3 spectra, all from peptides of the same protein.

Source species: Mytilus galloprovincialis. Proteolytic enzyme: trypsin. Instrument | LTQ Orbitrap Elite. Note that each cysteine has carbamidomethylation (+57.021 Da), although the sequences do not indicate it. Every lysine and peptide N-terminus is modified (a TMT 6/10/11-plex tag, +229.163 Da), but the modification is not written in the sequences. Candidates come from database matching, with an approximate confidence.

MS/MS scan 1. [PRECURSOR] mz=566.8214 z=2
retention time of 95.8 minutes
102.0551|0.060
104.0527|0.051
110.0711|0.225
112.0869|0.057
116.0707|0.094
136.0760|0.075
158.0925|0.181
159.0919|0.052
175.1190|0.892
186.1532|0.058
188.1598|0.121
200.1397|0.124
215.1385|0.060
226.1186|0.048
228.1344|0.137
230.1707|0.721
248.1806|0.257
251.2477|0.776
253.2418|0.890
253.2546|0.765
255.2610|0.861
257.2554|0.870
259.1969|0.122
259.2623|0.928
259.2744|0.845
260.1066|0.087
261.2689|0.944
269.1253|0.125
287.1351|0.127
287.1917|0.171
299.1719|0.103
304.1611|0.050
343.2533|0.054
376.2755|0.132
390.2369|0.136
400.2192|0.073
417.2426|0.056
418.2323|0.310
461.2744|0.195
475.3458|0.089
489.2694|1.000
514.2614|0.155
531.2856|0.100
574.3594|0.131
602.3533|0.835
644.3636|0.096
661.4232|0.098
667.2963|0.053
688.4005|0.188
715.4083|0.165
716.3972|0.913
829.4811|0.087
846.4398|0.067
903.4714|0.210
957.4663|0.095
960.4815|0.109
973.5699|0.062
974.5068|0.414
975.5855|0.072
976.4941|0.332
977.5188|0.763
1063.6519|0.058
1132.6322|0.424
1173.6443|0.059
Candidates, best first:
- GMALNLER [99%]
Peak assignments: 175.1190 y1 | 304.1611 y2 | 417.2426 y3 | 531.2856 y4 | 715.4083 y6 | 287.1917 b1 | 418.2323 b2 | 489.2694 b3 | 602.3533 b4 | 716.3972 b5 | 829.4811 b6 | 158.0925 y1-NH3 | 287.1351 y2-NH3 | 514.2614 y4-NH3 | 400.2192 b2-H2O | 259.1969 a1 | 390.2369 a2 | 461.2744 a3 | 574.3594 a4 | 688.4005 a5 | 1132.6322 precursor | 299.1719 ALN internal | 102.0551 immonium E | 104.0527 immonium M | 112.0869 immonium R-NH3 | 230.1707 intact tag

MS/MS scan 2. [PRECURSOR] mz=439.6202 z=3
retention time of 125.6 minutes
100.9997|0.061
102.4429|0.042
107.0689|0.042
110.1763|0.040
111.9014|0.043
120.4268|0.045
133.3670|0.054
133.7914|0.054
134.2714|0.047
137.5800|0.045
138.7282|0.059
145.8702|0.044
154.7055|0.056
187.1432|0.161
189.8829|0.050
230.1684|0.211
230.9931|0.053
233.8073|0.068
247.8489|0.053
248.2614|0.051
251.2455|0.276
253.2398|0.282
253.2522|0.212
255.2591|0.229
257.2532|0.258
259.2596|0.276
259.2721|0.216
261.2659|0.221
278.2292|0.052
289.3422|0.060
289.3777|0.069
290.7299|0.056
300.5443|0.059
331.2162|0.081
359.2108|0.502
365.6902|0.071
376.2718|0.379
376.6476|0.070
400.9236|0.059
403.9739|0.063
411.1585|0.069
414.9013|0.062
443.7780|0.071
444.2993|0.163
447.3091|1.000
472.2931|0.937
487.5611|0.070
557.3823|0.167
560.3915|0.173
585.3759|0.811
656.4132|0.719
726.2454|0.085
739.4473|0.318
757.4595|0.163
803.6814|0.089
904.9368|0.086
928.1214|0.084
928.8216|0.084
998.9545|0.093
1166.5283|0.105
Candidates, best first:
- ELLATIAK [99%]
Peak assignments: 376.2718 y1 | 447.3091 y2 | 560.3915 y3 | 359.2108 b1 | 472.2931 b2 | 585.3759 b3 | 656.4132 b4 | 757.4595 b5 | 739.4473 b5-H2O | 331.2162 a1 | 444.2993 a2 | 557.3823 a3 | 230.1684 intact tag

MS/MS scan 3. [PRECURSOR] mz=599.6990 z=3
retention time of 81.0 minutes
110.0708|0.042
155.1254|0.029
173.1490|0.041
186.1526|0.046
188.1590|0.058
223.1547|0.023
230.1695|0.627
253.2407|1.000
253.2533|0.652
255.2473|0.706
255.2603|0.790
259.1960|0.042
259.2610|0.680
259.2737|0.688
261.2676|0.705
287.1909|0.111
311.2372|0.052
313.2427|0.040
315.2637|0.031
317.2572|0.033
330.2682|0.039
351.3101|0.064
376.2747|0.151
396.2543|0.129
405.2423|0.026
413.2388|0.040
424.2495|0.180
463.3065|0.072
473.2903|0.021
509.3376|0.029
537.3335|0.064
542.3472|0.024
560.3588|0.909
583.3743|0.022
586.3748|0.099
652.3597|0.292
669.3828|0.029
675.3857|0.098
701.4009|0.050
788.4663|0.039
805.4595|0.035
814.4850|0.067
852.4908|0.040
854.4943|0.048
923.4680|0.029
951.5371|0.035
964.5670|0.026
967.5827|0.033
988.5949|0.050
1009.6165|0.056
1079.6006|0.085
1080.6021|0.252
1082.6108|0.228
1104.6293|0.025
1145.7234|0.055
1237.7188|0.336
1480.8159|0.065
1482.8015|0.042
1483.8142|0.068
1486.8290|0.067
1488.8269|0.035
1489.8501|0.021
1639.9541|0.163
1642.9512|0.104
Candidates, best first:
- GHLDKLDPSK [99%]
Peak assignments: 376.2747 y1 | 463.3065 y2 | 560.3588 y3 | 675.3857 y4 | 788.4663 y5 | 1145.7234 y6 | 287.1909 b1 | 424.2495 b2 | 537.3335 b3 | 652.3597 b4 | 1009.6165 b5 | 1237.7188 b7 | 223.1547 y2-H2O++ | 542.3472 y3-H2O | 259.1960 a1 | 396.2543 a2 | 509.3376 a3 | 586.3748 LDK internal | 701.4009 DKLD internal | 110.0708 immonium H | 230.1695 intact tag

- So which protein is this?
  ATP synthase subunit alpha (MGAL_10B056553, A0A8B6CRC1).

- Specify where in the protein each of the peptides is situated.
  GMALNLER (102-109), GHLDKLDPSK (492-501), ELLATIAK (519-526).

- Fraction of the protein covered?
  They cover 5% of the protein, 26 of its 551 residues.